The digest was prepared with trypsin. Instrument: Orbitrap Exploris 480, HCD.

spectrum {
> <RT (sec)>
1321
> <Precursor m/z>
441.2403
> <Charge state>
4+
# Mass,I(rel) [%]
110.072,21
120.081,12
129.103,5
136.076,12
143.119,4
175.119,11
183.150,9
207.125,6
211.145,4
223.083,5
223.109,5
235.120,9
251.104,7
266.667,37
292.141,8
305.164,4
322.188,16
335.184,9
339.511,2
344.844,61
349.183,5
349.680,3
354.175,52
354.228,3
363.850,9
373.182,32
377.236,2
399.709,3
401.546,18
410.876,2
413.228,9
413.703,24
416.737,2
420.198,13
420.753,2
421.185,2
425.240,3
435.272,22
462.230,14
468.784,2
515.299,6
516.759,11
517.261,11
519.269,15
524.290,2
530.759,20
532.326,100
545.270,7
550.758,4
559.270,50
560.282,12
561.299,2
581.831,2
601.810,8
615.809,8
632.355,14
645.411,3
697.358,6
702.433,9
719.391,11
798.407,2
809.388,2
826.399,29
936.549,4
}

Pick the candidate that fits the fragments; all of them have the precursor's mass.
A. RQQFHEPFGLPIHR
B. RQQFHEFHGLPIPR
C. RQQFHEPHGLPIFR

The answer is C.

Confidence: 99%
Peaks accounted for:
y(1)	175.12
y(2)	322.19
y(3)	435.27
y(4)	532.33
y(4)++	266.67
y(5)	645.41
y(6)	702.43
y(8)	936.55
b(3)	413.23
b(5)	697.36
b(5)++	349.18
b(6)	826.40
b(6)++	413.70
b(7)++	462.23
b(8)++	530.76
b(8)+++	354.18
b(9)++	559.27
b(9)+++	373.18
b(10)++	615.81
b(10)+++	410.88
y(2)-NH3	305.16
y(4)-NH3	515.30
y(9)-H2O++	524.29
b(9)-NH3++	550.76
a(6)	798.41
internal-LP-CO	183.15
internal-PH-CO	207.13
internal-LP	211.15
internal-PH	235.12
internal-PHG	292.14
internal-EPHG	421.19
immonium H	110.07
immonium F	120.08